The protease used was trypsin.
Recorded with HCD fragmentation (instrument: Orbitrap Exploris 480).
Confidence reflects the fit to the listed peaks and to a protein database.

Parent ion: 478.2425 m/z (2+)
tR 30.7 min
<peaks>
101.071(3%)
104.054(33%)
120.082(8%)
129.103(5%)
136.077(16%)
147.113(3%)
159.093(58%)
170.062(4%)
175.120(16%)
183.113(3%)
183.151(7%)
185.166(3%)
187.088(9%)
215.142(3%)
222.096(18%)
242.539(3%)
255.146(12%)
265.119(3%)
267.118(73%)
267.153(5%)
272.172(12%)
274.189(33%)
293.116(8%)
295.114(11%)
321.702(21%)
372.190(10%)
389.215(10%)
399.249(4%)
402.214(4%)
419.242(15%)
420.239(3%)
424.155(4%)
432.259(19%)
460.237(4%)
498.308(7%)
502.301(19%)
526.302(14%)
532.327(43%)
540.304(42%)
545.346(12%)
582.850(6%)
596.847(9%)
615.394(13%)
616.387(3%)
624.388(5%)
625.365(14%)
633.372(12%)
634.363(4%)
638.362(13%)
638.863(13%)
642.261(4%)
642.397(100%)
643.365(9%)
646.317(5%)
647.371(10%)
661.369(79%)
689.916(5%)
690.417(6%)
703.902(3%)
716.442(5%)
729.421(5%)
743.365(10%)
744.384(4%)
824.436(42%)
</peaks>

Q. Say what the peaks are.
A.
- 104.054: Imm-M
- 120.082: Imm-F
- 136.077: Imm-Y
- 175.120: y1
- 255.146: y2-NH3
- 267.118: a2
- 272.172: y2
- 295.114: b2
- 402.214: y3-NH3
- 419.242: y3
- 424.155: b3
- 532.327: y4
- 643.365: y5-H2O
- 661.369: y5
- 824.436: y6

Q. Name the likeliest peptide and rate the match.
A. MYELFPR
Match probability: 99%

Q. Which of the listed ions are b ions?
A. b2 and b3.

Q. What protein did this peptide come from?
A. ABC transporter ATP-binding protein (C3Y92_17515, A0A4P6HNV9, Solidesulfovibrio carbinolicus), residues 119 to 125.

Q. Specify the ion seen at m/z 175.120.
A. The peak at m/z 175.120 comes from y1, that is, the last residue (R), charge 1+.

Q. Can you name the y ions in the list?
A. y1, y2, y3, y4, y5 and y6.